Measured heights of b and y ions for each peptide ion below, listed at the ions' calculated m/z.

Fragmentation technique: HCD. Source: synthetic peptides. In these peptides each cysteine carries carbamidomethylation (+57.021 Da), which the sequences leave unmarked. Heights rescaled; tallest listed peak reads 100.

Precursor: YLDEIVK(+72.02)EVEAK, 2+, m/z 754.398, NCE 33
147.113 <25%> y1
218.150 <29%> y2
277.155 <44%> b2
347.193 <20%> y3
392.182 <35%> b3
446.261 <25%> y4
521.224 <22%> b4
575.304 <25%> y5
775.420 <68%> y6
874.488 <100%> y7
987.572 <37%> y8
1116.615 <21%> y9
1231.642 <85%> y10
1344.726 <8%> y11

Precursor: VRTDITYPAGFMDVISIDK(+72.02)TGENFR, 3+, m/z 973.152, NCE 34
175.119 <100%> y1
622.294 <13%> y5
723.342 <16%> y6
849.446 <22%> b7
923.458 <13%> y7
1038.485 <20%> y8
1074.558 <13%> b10
1238.601 <23%> y10
1351.685 <20%> y11
1467.694 <11%> b13

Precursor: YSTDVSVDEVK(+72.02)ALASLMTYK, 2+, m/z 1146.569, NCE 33
147.113 <20%> y1
251.103 <45%> b2
310.176 <29%> y2
352.150 <5%> b3
411.224 <56%> y3
467.177 <74%> b4
542.264 <47%> y4
566.246 <23%> b5
653.278 <13%> b6
655.348 <26%> y5
742.380 <76%> y6
752.346 <4%> b7
813.417 <76%> y7
926.502 <56%> y8
996.416 <7%> b9
997.539 <85%> y9
1197.655 <100%> y10
1296.723 <44%> y11
1425.766 <32%> y12
1540.793 <84%> y13
1639.861 <22%> y14
1726.893 <67%> y15
1825.962 <10%> y16

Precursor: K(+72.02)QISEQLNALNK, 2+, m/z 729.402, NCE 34
147.113 <39%> y1
261.156 <29%> y2
329.182 <100%> b2
374.240 <14%> y3
442.266 <29%> b3
445.277 <19%> y4
529.298 <3%> b4
559.320 <17%> y5
658.341 <4%> b5
672.404 <16%> y6
786.399 <6%> b6
800.462 <11%> y7
929.505 <7%> y8
1016.537 <87%> y9
1129.621 <62%> y10
1257.680 <16%> y11

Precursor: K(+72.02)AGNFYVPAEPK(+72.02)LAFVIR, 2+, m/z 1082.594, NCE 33
175.119 <5%> y1
272.160 <6%> b2
288.203 <2%> y2
329.182 <4%> b3
387.271 <1%> y3
443.225 <5%> b4
534.340 <2%> y4
590.293 <6%> b5
605.377 <2%> y5
718.461 <1%> y6
753.357 <3%> b6
852.425 <2%> b7
918.577 <1%> y7
1015.630 <23%> y8
1144.672 <3%> y9
1215.710 <3%> y10
1312.762 <100%> y11
1411.831 <15%> y12
1574.894 <10%> y13
1721.963 <3%> y14
1836.005 <1%> y15
1893.027 <1%> y16

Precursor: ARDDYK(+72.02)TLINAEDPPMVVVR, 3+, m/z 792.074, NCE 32
175.119 <10%> y1
274.187 <3%> y2
311.135 <1%> b5(2+)
350.712 <6%> y6(2+)
373.256 <4%> y3
399.239 <31%> y7(2+)
411.193 <3%> b6(2+)
456.752 <3%> y8(2+)
458.199 <5%> b4
461.717 <10%> b7(2+)
472.324 <3%> y4
518.259 <2%> b8(2+)
556.792 <1%> y10(2+)
574.801 <3%> b9(2+)
603.365 <3%> y5
613.814 <1%> y11(2+)
621.263 <5%> b5
631.822 <3%> b10(2+)
667.341 <13%> b11(2+)
700.417 <14%> y6
777.421 <1%> y14(2+)
797.470 <100%> y7
821.379 <11%> b6
912.497 <13%> y8
922.427 <15%> b7
951.949 <1%> b16(2+)
1035.510 <21%> b8
1041.540 <12%> y9
1074.038 <1%> y18(2+)
1112.577 <7%> y10
1148.595 <11%> b9
1226.620 <8%> y11
1262.638 <3%> b10
1339.704 <3%> y12
1462.717 <1%> b12
1577.744 <3%> b13

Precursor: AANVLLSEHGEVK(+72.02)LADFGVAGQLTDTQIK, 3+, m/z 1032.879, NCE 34
147.113 <49%> y1
257.124 <73%> b3
260.197 <52%> y2
356.193 <53%> b4
469.277 <32%> b5
489.303 <54%> y4
604.330 <42%> y5
705.378 <70%> y6
818.462 <32%> y7
1003.542 <100%> y9
1074.579 <99%> y10
1121.559 <78%> b11
1220.627 <72%> b12
1230.669 <43%> y12
1420.743 <74%> b13
1420.756 <74%> y26(2+)

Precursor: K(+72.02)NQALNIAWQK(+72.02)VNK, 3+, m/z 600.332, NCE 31
147.113 <31%> y1
257.635 <2%> b4(2+)
261.156 <25%> y2
314.177 <18%> b5(2+)
360.224 <10%> y3
427.740 <3%> b7(2+)
437.743 <2%> y6(2+)
443.225 <10%> b3
463.259 <29%> b8(2+)
514.262 <32%> b4
529.803 <1%> y8(2+)
556.298 <4%> b9(2+)
560.340 <17%> y4
627.346 <13%> b5
688.399 <17%> y5
720.386 <6%> b11(2+)
741.389 <57%> b6
854.473 <5%> b7
874.478 <39%> y6
925.510 <100%> b8
945.515 <17%> y7
1058.599 <8%> y8
1172.642 <3%> y9

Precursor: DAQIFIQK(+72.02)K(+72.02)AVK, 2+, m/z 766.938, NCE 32
147.113 <32%> y1
187.071 <43%> b2
246.181 <7%> y2
315.130 <100%> b3
317.218 <10%> y3
423.258 <2%> y6(2+)
428.214 <26%> b4
479.800 <2%> y7(2+)
517.334 <15%> y4
553.334 <1%> y8(2+)
575.282 <7%> b5
688.366 <3%> b6
709.424 <1%> y11(2+)
717.451 <15%> y5
845.509 <32%> y6
958.593 <41%> y7
1105.662 <68%> y8
1216.657 <1%> b9
1218.746 <17%> y9
1346.804 <1%> y10
1386.763 <1%> b11

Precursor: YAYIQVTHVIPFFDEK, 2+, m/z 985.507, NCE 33
147.113 <17%> y1
235.108 <36%> b2
276.155 <20%> y2
391.182 <12%> y3
398.171 <37%> b3
538.251 <17%> y4
639.314 <8%> b5
685.319 <5%> y5
738.382 <5%> b6
782.372 <100%> y6
895.456 <23%> y7
976.489 <19%> b8
994.524 <8%> y8
1075.557 <29%> b9
1131.583 <13%> y9
1188.641 <20%> b10
1232.631 <19%> y10
1331.699 <13%> y11
1459.758 <9%> y12